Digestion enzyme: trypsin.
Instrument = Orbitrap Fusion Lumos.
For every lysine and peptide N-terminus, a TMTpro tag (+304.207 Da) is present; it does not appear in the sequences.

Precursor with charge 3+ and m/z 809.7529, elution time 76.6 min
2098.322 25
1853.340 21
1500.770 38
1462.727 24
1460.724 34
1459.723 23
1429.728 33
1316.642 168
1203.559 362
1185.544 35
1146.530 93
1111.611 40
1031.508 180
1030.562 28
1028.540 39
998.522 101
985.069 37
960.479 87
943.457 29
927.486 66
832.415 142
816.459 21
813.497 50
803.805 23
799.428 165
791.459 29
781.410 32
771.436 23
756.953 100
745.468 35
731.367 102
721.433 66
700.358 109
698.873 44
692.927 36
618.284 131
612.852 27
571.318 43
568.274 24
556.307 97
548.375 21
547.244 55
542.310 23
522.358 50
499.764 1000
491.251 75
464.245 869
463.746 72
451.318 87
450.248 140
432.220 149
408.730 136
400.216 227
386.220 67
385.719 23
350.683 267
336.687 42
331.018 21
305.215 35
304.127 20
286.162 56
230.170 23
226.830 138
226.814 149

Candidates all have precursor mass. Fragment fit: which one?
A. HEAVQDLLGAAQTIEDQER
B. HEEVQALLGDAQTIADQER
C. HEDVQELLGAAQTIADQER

Candidate B. Matched b and y ions: 5 for A, 26 for B and 11 for C.

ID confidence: confident, 99%
Fragment assignments:
286.162  b2^2+
305.215  whole tag
350.683  b3^2+
400.216  b4^2+
432.220  y3
464.245  b5^2+
491.251  b6-17^2+
499.764  b6^2+
547.244  y4
556.307  b7^2+
571.318  b2
612.852  b8^2+
618.284  y5
698.873  b10^2+
700.358  b3
731.367  y6
771.436  a4
781.410  b4-18
799.428  b4
832.415  y7
927.486  b5
960.479  y8
998.522  b6
1031.508  y9
1111.611  b7
1146.530  y10
1185.544  y11-18
1203.559  y11
1316.642  y12
1429.728  y13
1500.770  y14